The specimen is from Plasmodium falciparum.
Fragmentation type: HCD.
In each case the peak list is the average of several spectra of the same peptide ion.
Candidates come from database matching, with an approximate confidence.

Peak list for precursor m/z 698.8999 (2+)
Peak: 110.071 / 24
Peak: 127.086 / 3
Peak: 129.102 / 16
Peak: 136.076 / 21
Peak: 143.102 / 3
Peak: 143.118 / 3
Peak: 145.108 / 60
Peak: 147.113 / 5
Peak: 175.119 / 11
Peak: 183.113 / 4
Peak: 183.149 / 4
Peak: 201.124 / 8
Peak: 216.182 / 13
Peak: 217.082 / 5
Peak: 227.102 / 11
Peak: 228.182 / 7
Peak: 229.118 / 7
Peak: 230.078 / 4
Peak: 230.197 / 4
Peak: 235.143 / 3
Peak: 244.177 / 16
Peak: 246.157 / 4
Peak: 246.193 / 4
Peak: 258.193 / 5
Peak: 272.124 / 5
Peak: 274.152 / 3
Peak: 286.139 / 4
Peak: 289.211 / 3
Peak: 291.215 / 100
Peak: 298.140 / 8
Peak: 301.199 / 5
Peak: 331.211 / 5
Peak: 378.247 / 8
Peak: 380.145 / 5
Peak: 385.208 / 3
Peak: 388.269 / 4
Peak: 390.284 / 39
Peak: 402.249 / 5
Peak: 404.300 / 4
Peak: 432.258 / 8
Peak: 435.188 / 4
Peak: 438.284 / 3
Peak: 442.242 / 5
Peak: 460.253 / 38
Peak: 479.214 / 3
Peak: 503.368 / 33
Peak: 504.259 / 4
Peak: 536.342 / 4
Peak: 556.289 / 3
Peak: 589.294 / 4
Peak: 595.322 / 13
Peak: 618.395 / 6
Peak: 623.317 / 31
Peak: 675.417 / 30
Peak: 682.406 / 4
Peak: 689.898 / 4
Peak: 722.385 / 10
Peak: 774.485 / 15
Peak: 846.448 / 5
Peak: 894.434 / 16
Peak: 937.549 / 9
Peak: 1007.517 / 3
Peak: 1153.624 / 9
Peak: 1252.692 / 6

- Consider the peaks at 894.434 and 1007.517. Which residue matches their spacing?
  For a gap of 113.083, the match is leucine or isoleucine (L/I), with residue mass 113.084.

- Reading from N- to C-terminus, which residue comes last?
  That is lysine (K).

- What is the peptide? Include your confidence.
  [iTRAQ4plex]-VSEYVGDIVK[iTRAQ4plex] [firm, 99%]

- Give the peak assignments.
  291.215 y1 | 145.108 intact tag | 390.284 y2 | 460.253 b3 | 503.368 y3 | 623.317 b4 | 675.417 y5 | 136.076 immonium Y | 244.177 b1 | 894.434 b7 | 774.485 y6 | 595.322 a4 | 216.182 a1 | 722.385 b5 | 1153.624 y9 | 937.549 y7 | 432.258 a3 | 201.124 int DI-CO | 229.118 int DI | 618.395 y4 | 380.145 int SEY | 272.124 int VGD | 217.082 int SE | 331.211 b2 | 442.242 b3-H2O | 689.898 precursor-H2O++ | 286.139 int GDI | 435.188 int YVGD | 479.214 int SEYV | 1007.517 b8 | 385.208 int VGDI

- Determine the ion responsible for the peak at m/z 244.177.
  The peak at m/z 244.177 comes from b1, that is, the first residue (V), charge 1+.

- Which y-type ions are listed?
  y1, y2, y3, y4, y5, y6, y7 and y9.